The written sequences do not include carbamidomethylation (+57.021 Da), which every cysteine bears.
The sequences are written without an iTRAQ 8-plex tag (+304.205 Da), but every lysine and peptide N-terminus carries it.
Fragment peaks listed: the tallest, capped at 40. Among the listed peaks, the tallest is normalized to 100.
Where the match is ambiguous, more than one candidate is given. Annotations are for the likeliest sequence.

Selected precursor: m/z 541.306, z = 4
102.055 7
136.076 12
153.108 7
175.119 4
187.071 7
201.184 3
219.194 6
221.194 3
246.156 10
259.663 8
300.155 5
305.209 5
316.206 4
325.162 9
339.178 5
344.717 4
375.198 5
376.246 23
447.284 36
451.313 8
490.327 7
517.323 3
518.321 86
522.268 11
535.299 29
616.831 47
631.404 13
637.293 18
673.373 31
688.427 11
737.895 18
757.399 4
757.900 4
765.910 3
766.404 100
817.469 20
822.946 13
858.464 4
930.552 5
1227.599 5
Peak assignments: y1 (175.119) | y2 (246.156) | y3 (375.198) | y4 (522.268) | y5 (637.293) | y6²⁺ (535.299) | y7²⁺ (616.831) | y8²⁺ (673.373) | y9²⁺ (737.895) | y10²⁺ (766.404) | y11²⁺ (822.946) | y12²⁺ (858.464) | b1 (376.246) | b2 (447.284) | b3 (518.321) | b4 (631.404) | b5 (688.427) | b6 (817.469) | b7 (930.552) | y10-H2O²⁺ (757.399) | a3 (490.327) | internal GE (187.071) | internal LGE (300.155) | Imm-E (102.055) | Imm-Y (136.076) | cleaved tag (305.209) | y10-H2O²⁺ iso1 (757.900)
Shortlist:
#1 AAALGELYKDFEAR (confidence 99%)
PTMs: only the fixed ones | Formula: C84[13C]14H156N24[15N]2O28 | Share of listed intensity explained: 88% | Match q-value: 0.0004 | Protein: Uncharacterized protein (PHATRDRAFT_42505, B7FRI6) | Location: 619-632 | Species: Phaeodactylum tricornutum | Neutral mass: 2161.195 Da | Order not fixed by the main ion series: none

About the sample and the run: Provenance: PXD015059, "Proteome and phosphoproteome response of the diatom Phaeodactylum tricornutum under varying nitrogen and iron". This sample is of Phaeodactylum tricornutum origin. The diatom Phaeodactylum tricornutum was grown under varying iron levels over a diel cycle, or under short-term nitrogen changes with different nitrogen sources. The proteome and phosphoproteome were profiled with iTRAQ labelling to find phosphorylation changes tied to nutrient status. Sample details: material: cells. The protein sample was treated with trypsin for digestion. Source instrument: LTQ Orbitrap Velos.